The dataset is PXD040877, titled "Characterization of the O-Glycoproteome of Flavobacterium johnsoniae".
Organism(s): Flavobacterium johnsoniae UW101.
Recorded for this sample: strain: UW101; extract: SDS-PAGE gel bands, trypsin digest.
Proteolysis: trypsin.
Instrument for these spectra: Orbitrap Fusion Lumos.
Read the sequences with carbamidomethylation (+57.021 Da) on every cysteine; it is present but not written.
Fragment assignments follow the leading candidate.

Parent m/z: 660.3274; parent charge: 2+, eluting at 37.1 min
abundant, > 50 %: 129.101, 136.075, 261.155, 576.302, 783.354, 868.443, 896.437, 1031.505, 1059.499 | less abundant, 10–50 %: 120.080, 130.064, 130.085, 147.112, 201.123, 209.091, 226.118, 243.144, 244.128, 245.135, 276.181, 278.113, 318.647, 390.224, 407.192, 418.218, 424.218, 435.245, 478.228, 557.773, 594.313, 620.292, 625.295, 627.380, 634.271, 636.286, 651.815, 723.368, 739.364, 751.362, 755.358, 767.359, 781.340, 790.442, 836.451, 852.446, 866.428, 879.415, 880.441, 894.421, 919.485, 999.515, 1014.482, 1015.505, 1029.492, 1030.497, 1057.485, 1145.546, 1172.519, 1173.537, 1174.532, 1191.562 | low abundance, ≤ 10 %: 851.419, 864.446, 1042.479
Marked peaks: 147.11 [y1 +K], 261.16 [y2 +N], 424.22 [y3 +Y], 418.22 [b3 +RFN], 636.29 [b4 +W(+31.99)], 318.65 [b4++], 783.35 [b5 +F], 896.44 [b6 +L], 1059.50 [b7 +Y], 1173.54 [b8 +N], 129.10 [y1-H2O], 130.09 [y1-NH3], 243.14 [y2-H2O], 244.13 [y2-NH3], 407.19 [y3-NH3], 879.42 [b6-NH3], 1042.48 [b7-NH3], 276.18 [a2], 390.22 [a3], 755.36 [a5], 868.44 [a6], 1031.51 [a7], 1145.55 [a8], 651.82 [parent-NH3++], 278.11 [int YN], 120.08 [imm(F)], 136.08 [imm(Y)]
Match: RFNW(+31.99)FLYNK
Estimated probability: 90%
Other possibilities: none close
Error: -4.2 ppm; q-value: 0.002; Protein: 4Fe-4S ferredoxin, iron-sulfur binding domain protein (Fjoh_1635, A5FJF2); Residues: 895-903; Organism: Flavobacterium johnsoniae; Precursor neutral mass: 1318.640 Da; Order not fixed by the main ion series: R1-N3